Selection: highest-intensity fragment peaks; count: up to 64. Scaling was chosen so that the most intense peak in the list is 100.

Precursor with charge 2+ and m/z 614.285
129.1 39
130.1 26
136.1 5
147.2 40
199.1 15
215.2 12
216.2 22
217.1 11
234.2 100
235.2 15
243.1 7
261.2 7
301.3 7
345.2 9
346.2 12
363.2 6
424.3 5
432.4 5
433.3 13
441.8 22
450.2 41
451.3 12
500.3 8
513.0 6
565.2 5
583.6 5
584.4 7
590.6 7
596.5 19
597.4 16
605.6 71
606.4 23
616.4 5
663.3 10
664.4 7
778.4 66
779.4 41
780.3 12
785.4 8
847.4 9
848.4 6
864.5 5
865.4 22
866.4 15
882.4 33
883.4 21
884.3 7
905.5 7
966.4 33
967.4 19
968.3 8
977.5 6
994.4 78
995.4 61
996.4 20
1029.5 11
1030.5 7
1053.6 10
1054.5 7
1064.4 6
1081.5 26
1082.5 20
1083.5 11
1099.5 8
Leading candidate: [+42.0106]-RFPGYDSESK
How sure: 0.90
Other candidates: nothing close
Mods: acetylation on the N-terminus
Measured neutral mass: 1226.555 Da
Order not shown by the fragments: none
Matched peaks: {"129.1": "y1-H2O", "136.1": "Imm-Y", "147.2": "y1", "199.1": "b1", "216.2": "y2-H2O", "234.2": "y2", "345.2": "y3-H2O", "346.2": "b2", "363.2": "y3", "441.8": "y8²⁺", "450.2": "y4", "451.3": "y4 isotope", "500.3": "b4", "565.2": "y5", "605.6": "precursor-H2O²⁺", "663.3": "b5", "778.4": "b6", "779.4": "b6 isotope", "785.4": "y7", "847.4": "b7-H2O", "864.5": "y8-H2O", "865.4": "b7", "866.4": "b7 isotope", "882.4": "y8", "883.4": "y8 isotope", "977.5": "b8-NH3", "994.4": "b8", "995.4": "b8 isotope", "1029.5": "y9", "1030.5": "y9 isotope", "1064.4": "b9-NH3", "1081.5": "b9", "1082.5": "b9 isotope"}

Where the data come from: Species in the dataset: Homo sapiens and Mus musculus. Recorded for this sample: extract: in-gel tryptic digest. Proteins were subjected to digestion with trypsin. The instrument in this experiment was Orbitrap Fusion Lumos; ions were fragmented by HCD. Fragment masses are of low resolution, good to about 0.5 m/z.